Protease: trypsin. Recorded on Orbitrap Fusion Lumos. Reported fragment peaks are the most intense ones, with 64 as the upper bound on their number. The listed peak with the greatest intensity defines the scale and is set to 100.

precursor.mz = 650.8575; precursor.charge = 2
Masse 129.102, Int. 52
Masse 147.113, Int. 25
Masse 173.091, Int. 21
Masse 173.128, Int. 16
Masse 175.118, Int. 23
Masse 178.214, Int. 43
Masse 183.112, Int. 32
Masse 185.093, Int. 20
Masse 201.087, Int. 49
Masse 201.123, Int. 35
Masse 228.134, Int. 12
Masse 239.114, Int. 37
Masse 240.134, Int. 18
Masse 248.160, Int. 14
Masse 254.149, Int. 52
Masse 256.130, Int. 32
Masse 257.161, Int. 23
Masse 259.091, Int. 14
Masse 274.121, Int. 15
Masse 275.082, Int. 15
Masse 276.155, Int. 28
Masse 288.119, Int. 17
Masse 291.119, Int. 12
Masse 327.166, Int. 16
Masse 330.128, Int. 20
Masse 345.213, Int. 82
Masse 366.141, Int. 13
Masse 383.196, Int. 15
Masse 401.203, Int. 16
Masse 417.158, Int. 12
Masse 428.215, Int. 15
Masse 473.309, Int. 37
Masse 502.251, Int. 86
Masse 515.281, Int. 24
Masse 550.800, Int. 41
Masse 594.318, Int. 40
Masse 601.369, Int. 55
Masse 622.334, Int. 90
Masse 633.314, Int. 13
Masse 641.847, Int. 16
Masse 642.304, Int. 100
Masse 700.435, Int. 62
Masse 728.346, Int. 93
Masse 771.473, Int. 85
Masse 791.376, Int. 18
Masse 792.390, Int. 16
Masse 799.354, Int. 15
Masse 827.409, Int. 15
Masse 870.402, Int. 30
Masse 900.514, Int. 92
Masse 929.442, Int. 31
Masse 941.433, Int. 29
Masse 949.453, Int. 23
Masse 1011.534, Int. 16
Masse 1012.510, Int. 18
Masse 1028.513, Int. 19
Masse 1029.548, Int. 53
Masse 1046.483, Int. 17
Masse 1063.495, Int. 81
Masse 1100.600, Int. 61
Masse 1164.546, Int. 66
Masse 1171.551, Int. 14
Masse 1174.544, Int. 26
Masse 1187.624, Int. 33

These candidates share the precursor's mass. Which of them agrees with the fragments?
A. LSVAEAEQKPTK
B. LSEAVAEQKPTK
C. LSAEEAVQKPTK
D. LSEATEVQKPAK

LSAEEAVQKPTK, choice C. For the b and y ions, the match counts are 10 for A, 12 for B, 16 for C and 9 for D.

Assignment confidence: 99%
Marked peaks: y1 at 147.113, y2 at 248.160, y3 at 345.213, y4 at 473.309, y5 at 601.369, y6 at 700.435, y7 at 771.473, y8 at 900.514, y9 at 1029.548, y9²⁺ at 515.281, y10 at 1100.600, y10²⁺ at 550.800, y11 at 1187.624, y11²⁺ at 594.318, b2 at 201.123, b4 at 401.203, y1-H2O at 129.102, y9-H2O at 1011.534, b2-H2O at 183.112, b3-H2O at 254.149, b4-H2O at 383.196, a2 at 173.128, precursor-H2O²⁺ at 641.847, internal AE-CO at 173.091, internal AE at 201.087, internal VQ at 228.134, internal QK at 257.161, internal EE at 259.091, internal SAE at 288.119, internal AEE at 330.128, internal SAEE at 417.158, internal EAVQ at 428.215